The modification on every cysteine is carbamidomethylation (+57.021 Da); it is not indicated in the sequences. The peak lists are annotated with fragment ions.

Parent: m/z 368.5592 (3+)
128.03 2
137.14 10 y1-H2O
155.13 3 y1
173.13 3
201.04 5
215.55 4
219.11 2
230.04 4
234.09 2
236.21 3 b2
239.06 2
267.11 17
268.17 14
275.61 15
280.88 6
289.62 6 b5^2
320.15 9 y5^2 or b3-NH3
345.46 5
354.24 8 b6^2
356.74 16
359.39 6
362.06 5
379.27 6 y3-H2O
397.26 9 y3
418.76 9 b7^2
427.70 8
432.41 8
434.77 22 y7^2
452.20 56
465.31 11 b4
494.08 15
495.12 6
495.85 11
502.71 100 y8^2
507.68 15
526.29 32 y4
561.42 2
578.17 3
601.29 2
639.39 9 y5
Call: VK(+8)TQIEELK(+8) [firm]
Elemental formula: C36[13C]12H86N8[15N]4O16 | Monoisotopic mass: 1102.6569 Da | Precursor error: -1.0 ppm | Intensity explained: 50% | Backbone bonds with an ion: 7 of 8 | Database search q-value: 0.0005 | Source protein: thioredoxin-dependent peroxiredoxin (NWMN_1755, A0A0H3K9A6) | Taxon: Staphylococcus aureus | Order not fixed by the main ion series: T3-Q4

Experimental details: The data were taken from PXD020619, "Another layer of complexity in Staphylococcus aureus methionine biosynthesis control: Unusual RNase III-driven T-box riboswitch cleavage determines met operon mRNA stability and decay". The biological source of the sample is Staphylococcus aureus subsp. aureus str. Newman. Experimental condition: strain: Newman; material: cells; medium: chemically defined medium without methionine; treatment: methionine addition after methionine deprivation; dose: 10 mM methionine. Enzymatic digestion was performed using trypsin. Fragment tolerance: 0.5 m/z.